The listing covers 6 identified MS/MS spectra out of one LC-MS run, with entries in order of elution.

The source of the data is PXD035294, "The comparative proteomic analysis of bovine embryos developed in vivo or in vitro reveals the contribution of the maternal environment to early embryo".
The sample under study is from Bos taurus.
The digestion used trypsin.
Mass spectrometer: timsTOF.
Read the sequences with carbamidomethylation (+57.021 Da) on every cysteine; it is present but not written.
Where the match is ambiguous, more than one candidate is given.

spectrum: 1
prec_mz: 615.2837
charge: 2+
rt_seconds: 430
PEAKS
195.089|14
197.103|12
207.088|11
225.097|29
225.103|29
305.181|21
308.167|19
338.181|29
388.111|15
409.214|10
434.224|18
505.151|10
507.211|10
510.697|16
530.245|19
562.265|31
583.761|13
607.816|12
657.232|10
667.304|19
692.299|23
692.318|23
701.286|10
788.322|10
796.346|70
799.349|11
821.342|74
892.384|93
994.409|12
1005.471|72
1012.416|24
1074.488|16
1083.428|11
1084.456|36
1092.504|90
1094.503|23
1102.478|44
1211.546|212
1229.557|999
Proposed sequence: HSLAEEEESAK (almost certain)
Molecular formula: C50H80N14O22
Precursor mass error: -3.5 ppm
Matched intensity: 73%
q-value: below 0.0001
Annotation:
ion	m/z
precursor	1229.557
y8	892.384
y10	1092.504
y7	821.342
y9	1005.471
b7	796.346
b2	225.097
b3	338.181
b9	1012.416
y3	305.181
b6	667.304
y4	434.224
y10-H2O	1074.488
a2	197.103
b9-H2O	994.409
b2-H2O	207.088
b4	409.214

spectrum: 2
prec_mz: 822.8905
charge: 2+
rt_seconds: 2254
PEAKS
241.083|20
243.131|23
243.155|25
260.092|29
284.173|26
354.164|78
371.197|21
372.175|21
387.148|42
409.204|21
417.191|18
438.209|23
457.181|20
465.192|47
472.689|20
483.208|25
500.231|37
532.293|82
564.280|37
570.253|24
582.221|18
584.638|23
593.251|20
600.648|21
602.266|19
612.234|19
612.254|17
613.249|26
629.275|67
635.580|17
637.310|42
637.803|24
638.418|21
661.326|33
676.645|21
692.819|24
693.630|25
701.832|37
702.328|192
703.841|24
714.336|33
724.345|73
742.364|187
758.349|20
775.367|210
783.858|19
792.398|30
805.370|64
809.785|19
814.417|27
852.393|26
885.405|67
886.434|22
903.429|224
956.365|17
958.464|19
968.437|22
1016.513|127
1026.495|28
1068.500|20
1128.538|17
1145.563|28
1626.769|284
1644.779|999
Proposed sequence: ELEEQLQNETFHK (almost certain)
Molecular formula: C71H109N19O26
Precursor mass error: -7.7 ppm
Matched intensity: 65%
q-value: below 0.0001
Annotation:
ion	m/z
precursor	1644.779
y7	903.429
y6	775.367
b6	742.364
y8	1016.513
y4	532.293
b3-H2O	354.164
b6-H2O	724.345
b5	629.275
y7-H2O	885.405
y10 2+	637.310
internal EEQ	387.148
y9-NH3 2+	564.280
internal LEEQ	500.231
y11 2+	701.832
y5	661.326
y2	284.173
b7-H2O	852.393
b4-H2O	483.208
y11-H2O 2+	692.819
b2	243.131
b3	372.175
y6-NH3	758.349
b5-NH3	612.254

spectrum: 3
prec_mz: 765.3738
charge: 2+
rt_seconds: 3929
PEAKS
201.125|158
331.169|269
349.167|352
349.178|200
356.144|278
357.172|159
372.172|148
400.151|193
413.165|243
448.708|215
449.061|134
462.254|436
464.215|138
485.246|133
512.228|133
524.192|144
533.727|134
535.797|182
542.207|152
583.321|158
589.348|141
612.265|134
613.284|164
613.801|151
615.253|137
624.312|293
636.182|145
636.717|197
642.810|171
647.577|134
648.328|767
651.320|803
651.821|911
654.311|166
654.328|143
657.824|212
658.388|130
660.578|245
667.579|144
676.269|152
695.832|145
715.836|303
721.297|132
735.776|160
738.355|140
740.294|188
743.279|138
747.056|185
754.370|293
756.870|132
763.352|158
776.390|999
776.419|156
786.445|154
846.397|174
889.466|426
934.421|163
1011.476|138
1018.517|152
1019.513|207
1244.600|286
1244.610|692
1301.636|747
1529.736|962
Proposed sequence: VEGPEEIQWLSDK (almost certain)
Molecular formula: C68H104N16O24
Precursor mass error: -5.2 ppm
Matched intensity: 56%
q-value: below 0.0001
Annotation:
ion	m/z
y6	776.390
precursor	1529.736
y11 2+ iso1	651.821
y11 2+	651.320
y5	648.328
y11	1301.636
y10	1244.610
y4	462.254
y7	889.466
y3	349.167
y12 2+	715.836
b7	754.370
internal PEE	356.144
internal EGPE	413.165
y11-NH3 2+	642.810
a2	201.125
y8	1018.517
y10-H2O 2+	613.801
internal EEI	372.172
b5	512.228
precursor-NH3 2+	756.870

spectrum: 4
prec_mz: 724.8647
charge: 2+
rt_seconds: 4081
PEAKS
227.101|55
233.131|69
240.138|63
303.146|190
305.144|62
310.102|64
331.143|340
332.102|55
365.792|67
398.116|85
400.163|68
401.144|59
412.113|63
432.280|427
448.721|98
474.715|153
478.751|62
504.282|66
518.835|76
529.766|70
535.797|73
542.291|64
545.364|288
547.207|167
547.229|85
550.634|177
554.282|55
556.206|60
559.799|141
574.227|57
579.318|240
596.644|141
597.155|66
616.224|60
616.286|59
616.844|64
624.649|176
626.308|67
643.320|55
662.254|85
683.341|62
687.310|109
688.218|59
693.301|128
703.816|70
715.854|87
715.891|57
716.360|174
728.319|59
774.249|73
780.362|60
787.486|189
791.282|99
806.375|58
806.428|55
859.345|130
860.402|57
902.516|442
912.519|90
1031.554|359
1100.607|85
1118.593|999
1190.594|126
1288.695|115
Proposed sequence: CGISEDELITAIK (almost certain)
Molecular formula: C61H105N15O23S
Precursor mass error: -5.5 ppm
Matched intensity: 50%
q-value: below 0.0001
Annotation:
ion	m/z
y10	1118.593
y8	902.516
y4	432.280
y9	1031.554
b3	331.143
y5	545.364
a3	303.146
y7	787.486
precursor-NH3 2+	716.360
b5	547.207
y10 2+	559.799
y12	1288.695
b7	791.282
precursor-H2O 2+	715.854
b4-H2O	400.163

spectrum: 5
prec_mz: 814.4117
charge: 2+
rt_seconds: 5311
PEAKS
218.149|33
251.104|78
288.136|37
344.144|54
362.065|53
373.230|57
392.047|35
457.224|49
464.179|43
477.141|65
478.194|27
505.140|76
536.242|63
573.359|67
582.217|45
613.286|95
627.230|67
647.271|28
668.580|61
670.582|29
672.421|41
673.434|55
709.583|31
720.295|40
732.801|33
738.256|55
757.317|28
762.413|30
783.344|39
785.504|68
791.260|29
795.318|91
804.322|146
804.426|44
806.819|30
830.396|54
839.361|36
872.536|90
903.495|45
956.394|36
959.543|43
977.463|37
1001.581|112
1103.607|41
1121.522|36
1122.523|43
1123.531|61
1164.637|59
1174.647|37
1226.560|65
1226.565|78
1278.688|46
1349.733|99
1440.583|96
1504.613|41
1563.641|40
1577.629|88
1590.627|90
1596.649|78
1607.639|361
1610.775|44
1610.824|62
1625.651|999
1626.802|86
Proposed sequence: DYANYESLVEIIAK (almost certain)
Molecular formula: C74H114N16O25
Precursor mass error: -3.2 ppm
Matched intensity: 19%
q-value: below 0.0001
Annotation:
ion	m/z
y9	1001.581
y12	1349.733
y8	872.536
a2	251.104
y7	785.504
b5	627.230
y5	573.359
y10	1164.637
b6-H2O	738.256
y11	1278.688
b4	464.179
y6	672.421
b8	956.394
y2	218.149

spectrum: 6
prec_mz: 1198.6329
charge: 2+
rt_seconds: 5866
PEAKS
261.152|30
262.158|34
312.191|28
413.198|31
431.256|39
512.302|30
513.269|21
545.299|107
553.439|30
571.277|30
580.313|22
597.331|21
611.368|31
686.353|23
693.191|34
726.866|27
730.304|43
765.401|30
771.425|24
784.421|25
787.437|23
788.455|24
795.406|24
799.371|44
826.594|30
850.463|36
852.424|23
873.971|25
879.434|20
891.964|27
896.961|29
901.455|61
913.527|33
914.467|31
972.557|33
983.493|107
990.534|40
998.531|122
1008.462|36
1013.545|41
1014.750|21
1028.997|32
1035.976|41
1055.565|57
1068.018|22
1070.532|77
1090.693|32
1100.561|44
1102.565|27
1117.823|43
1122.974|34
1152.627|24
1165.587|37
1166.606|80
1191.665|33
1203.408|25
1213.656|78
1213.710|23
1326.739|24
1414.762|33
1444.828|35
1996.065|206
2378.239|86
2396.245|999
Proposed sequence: ASELPVSEVASILQADLQNGLNK (highly likely)
Molecular formula: C103H174N28O37
Precursor mass error: -3.4 ppm
Matched intensity: 56%
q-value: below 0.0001
Annotation:
ion	m/z
precursor	2396.245
y19	1996.065
y19 2+	998.531
y5	545.299
b10	983.493
y11	1213.656
b11	1070.532
y8	901.455
y10	1100.561
y4	431.256
b12-H2O	1165.587
internal PVSE	413.198
y2	261.152
y17-NH3 2+	891.964
y12	1326.739
b6	597.331